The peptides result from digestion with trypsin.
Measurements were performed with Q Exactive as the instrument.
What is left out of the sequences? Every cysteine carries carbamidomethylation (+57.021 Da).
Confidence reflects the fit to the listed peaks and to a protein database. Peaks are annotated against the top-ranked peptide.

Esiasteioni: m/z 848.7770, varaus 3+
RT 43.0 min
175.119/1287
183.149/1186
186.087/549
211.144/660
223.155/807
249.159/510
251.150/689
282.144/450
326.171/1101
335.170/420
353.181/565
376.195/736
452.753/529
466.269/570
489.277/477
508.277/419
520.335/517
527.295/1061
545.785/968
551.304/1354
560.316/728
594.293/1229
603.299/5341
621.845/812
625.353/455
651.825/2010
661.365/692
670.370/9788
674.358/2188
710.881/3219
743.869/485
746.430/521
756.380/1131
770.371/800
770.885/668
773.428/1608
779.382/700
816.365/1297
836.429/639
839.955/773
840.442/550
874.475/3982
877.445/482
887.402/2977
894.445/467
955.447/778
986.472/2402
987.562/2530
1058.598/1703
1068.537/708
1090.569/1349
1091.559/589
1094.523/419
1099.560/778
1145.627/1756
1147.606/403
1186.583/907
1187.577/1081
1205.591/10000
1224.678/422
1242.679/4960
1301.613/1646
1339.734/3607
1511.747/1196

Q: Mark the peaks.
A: 175.12 (y1 +R), 376.20 (y3 +SN), 489.28 (y4 +L), 560.32 (y5 +A), 674.36 (y6 +N), 773.43 (y7 +V), 874.48 (y8 +T), 987.56 (y9 +L), 1058.60 (y10 +A), 1145.63 (y11 +S), 1242.68 (y12 +P), 621.85 (y12++), 1339.73 (y13 +P), 670.37 (y13++), 251.15 (b2 +HI), 520.34 (b4 +RL), 746.43 (b6 +PE), 452.75 (b8++ +GT), 1090.57 (b10 +AD), 545.79 (b10++), 1205.59 (b11 +D), 603.30 (b11++), 651.83 (b12++ +P), 743.87 (b14++ +PS), 779.38 (b15++ +A), 1224.68 (y12-H2O), 661.37 (y13-H2O++), 1187.58 (b11-H2O), 594.29 (b11-H2O++), 877.45 (b17-H2O++), 223.16 (a2), 183.15 (LP-CO internal), 186.09 (NA internal), 211.14 (LP internal), 282.14 (PPS internal), 353.18 (PPSA internal), 466.27 (PPSAL internal)

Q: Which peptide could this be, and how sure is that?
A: HIRLPEGTADDPPSALTVNALSNR
Conf.: secure

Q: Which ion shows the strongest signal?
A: The ion observed at m/z 1205.591 is b11. It represents the first 11 residues (HIRLPEGTADD), charge 1+.

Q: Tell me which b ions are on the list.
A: b2, b4, b6, b8, b10, b11, b12, b14 and b15.

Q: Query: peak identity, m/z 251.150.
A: The peak at m/z 251.150 is assigned to b2, which represents the first 2 residues (HI), charge 1+.